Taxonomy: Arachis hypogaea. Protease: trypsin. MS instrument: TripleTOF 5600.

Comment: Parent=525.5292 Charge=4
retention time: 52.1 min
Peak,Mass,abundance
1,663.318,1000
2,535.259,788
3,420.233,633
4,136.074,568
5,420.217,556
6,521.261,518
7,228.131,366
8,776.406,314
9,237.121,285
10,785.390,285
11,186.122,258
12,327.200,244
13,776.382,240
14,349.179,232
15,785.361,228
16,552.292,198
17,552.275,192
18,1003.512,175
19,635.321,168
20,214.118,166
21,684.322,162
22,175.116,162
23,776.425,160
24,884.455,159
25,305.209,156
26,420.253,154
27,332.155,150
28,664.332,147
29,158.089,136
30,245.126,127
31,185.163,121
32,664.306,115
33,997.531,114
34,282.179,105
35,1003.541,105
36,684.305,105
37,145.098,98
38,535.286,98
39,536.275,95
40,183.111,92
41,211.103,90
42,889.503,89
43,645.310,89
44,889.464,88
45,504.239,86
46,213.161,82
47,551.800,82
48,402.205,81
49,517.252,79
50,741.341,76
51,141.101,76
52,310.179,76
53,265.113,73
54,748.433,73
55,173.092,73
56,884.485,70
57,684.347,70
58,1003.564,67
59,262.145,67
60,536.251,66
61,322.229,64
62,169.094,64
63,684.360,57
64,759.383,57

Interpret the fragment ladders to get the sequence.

Precursor neutral mass is 2098.088 Da (m/z 525.5292, charge state 4+).

y series, read from the C-terminus, starting from water plus a proton (19.018):
y1 175.116: +156.098 = R
y2 262.145: +87.029 = S
y3 349.179: +87.034 = S
y4 420.217: +71.038 = A
y5 521.261: +101.044 = T
y6 684.322: +163.061 = Y
y7 785.390: +101.068 = T
y8 884.455: +99.065 = V
y9 997.531: +113.076 = L/I
From the final y ion to the whole peptide (MH+): 1101.56 = an unresolved gap

b ions, from the N-terminus, starting at a proton (1.007):
b1 420.233: +419.226 = D with the terminal +304.21
b2 535.259: +115.026 = D
b3 663.318: +128.059 = Q
b4 776.406: +113.088 = L/I
b5 889.503: +113.097 = L/I
b6 1003.541: +114.038 = N

Across the two ladders, b 1003.541 to the complement of y 997.531: 99.03 = V

Matched peptide: (+304.21)-DDQILNVLVTYTASSR. Calculated mass: 2098.121 Da. Telling L from I takes more than these masses.

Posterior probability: 99%
Interpreted peaks: Imm-Y 136.074, internal-TA-CO 145.098, y(1)-NH3 158.089, internal-TA 173.092, y(1) 175.116, internal-VL-CO 185.163, internal-NV-CO 186.122, internal-VL 213.161, internal-NV 214.118, internal-LN 228.131, internal-TY-CO 237.121, y(2)-NH3 245.126, y(2) 262.145, internal-TY 265.113, cleaved tag 305.209, internal-LNV 327.200, y(3)-NH3 332.155, y(3) 349.179, y(4)-H2O 402.205, y(4) 420.217, b(1) 420.233, y(5)-NH3 504.239, b(2)-H2O 517.252, y(5) 521.261, b(2) 535.259, a(3) 635.321, b(3)-H2O 645.310, b(3) 663.318, b(3) isotope 664.332, y(6) 684.322, b(4)-NH3 759.383, b(4) 776.406, y(7) 785.390, y(8) 884.455, b(5) 889.503, y(9) 997.531, b(6) 1003.541